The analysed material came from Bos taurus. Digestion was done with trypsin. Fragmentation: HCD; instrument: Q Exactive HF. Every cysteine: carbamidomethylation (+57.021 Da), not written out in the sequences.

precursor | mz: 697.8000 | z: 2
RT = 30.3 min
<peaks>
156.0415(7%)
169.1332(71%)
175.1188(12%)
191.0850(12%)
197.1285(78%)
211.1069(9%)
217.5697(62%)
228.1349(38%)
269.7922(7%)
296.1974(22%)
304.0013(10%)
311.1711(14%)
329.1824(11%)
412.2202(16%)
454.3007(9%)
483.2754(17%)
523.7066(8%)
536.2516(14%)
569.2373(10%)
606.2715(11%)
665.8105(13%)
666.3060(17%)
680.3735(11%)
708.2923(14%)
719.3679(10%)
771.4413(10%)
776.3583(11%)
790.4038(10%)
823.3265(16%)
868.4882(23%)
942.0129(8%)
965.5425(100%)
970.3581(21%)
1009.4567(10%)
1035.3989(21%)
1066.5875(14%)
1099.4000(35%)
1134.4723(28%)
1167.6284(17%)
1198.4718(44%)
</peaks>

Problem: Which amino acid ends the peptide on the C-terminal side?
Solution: Arginine, i.e. R.

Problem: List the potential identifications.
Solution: PVVEM(+15.99)DGDEMTR - high

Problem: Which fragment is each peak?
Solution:
197.1285	b2
169.1332	a2
1198.4718	y10
1099.4000	y9
1134.4723	y10-CH4SO
296.1974	b3
970.3581	y8
1035.3989	y9-CH4SO
823.3265	y7
708.2923	y6
536.2516	y4
175.1188	y1

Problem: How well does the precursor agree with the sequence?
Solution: The expected m/z is 697.8000, making the error +0.1 ppm.

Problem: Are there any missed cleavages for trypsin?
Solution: No site was missed.

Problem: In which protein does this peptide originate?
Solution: Isocitrate dehydrogenase [NADP], mitochondrial (IDH2, Q04467), residues 49 to 60.

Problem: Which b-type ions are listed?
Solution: b2 and b3.